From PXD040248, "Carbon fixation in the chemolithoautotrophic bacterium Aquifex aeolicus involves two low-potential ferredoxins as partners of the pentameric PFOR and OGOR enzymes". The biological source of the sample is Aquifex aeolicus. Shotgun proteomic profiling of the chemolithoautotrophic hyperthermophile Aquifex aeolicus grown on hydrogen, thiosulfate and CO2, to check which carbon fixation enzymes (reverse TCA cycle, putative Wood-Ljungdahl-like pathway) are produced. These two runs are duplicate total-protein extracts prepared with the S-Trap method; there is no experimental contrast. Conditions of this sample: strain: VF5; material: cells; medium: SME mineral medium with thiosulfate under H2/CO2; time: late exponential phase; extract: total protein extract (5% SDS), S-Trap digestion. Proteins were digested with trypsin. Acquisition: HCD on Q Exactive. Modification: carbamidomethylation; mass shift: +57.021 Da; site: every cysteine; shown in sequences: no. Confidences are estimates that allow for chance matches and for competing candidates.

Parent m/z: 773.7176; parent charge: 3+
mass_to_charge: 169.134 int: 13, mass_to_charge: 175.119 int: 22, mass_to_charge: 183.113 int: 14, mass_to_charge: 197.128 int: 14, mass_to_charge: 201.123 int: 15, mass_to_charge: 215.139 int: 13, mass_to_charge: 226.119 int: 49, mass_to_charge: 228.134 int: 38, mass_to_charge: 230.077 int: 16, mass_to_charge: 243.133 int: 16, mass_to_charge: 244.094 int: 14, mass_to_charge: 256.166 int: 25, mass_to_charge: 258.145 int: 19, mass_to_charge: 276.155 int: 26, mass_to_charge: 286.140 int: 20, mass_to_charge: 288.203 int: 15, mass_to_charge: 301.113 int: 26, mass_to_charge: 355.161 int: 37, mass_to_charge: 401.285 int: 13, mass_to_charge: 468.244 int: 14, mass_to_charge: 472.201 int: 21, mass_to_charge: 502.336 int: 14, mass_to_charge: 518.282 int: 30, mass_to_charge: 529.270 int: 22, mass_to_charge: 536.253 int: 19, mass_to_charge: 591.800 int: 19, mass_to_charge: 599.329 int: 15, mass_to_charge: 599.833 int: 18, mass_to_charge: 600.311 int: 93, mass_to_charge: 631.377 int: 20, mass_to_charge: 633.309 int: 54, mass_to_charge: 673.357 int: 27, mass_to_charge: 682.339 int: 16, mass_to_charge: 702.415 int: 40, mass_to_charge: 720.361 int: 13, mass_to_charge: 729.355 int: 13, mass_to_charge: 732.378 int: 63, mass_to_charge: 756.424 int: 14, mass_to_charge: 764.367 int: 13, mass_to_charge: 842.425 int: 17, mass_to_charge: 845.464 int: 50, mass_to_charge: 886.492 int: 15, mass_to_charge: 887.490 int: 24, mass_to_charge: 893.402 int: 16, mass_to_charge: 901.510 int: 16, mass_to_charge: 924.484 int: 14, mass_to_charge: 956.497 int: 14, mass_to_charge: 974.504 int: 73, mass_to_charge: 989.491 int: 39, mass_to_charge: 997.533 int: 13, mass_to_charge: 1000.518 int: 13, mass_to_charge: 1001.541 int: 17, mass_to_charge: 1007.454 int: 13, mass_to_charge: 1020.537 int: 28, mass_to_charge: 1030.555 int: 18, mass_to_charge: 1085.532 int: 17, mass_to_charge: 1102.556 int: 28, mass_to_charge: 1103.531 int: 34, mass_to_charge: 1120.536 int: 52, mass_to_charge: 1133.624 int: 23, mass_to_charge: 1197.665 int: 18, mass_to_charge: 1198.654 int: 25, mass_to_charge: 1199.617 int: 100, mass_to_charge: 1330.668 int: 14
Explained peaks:
276.16 y2
518.28 y4
633.31 y5
732.38 y6
845.46 y7
974.50 y8
1102.56 y9
1199.62 y10
600.31 y10 2+
924.48 y15 2+
1103.53 y18 2+
228.13 b2
472.20 b4
842.43 b7
989.49 b8
1120.54 b9
258.15 y2-H2O
956.50 y8-H2O
1085.53 y9-NH3
591.80 y10-NH3 2+
215.14 int EI-CO
226.12 int PQ
243.13 int EI
244.09 int NE
355.16 int PQE
468.24 int PQEI
536.25 int KEFM
682.34 int PQEIVD
Plausible peptides:
1. INEDLKEFMPQEIVDLEEK [0.99]
Explained intensity: 60%; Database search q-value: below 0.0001; Protein: Ferredoxin oxidoreductase beta subunit (forB1, O67255); Protein's organism: Aquifex aeolicus; Precursor neutral mass: 2318.131 Da; Order not fixed by the main ion series: E3-D4, L5-E7, L16-E17, E18-K19